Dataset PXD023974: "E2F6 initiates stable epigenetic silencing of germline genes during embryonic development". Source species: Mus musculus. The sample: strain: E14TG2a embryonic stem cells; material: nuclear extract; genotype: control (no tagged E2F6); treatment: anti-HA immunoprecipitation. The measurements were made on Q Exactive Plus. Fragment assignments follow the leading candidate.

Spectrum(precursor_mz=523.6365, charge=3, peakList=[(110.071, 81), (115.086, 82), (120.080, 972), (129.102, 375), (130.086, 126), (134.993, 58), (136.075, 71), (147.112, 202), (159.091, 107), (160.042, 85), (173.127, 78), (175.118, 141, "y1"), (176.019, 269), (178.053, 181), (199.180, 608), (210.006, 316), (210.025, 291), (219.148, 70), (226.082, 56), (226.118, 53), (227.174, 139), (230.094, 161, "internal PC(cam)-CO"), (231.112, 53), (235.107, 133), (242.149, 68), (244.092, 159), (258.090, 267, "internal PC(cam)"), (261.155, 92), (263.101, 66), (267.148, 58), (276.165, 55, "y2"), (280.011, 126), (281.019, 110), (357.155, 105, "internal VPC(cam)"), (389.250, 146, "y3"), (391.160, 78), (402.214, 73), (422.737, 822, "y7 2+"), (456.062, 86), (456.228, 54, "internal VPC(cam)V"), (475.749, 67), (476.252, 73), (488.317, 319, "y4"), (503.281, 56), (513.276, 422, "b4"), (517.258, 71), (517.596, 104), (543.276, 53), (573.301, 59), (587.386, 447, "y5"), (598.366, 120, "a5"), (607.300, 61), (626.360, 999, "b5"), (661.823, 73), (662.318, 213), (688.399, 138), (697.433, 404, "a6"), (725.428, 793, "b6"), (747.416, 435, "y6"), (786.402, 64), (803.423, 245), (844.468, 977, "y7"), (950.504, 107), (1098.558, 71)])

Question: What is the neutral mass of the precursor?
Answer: The expression (m/z − 1.00728) × 3 evaluates to 1567.888 Da.

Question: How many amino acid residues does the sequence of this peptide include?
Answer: It contains 13 residues.

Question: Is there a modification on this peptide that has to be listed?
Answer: Yes, the peptide has carbamidomethylation on C8.

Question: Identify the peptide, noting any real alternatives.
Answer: NRLELVPC(cam)VVLTR
Conf.: 0.99

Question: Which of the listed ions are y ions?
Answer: y1, y2, y3, y4, y5, y6 and y7.

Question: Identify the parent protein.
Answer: Msx2-interacting protein (Spen, Q62504), residues 892 to 904.

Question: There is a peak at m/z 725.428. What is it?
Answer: The m/z 725.428 peak is b6, meaning the first 6 residues (NRLELV), charge 1+.